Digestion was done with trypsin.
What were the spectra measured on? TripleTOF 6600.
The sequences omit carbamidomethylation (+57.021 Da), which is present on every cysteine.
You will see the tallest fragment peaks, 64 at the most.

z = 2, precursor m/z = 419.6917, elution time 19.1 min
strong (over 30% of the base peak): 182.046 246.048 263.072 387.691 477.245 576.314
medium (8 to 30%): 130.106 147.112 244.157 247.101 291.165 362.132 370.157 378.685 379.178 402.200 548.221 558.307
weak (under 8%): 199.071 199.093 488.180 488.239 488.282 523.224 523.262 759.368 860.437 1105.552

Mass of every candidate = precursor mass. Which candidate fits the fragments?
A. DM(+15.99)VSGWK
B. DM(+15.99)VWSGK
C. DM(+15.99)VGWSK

B

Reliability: secure
Ion assignments:
147.112 y1
291.165 y3
477.245 y4
576.314 y5
263.072 b2
362.132 b3
548.221 b4
558.307 y5-H2O
199.071 b2-CH4SO
387.691 parent-CH4SO^2+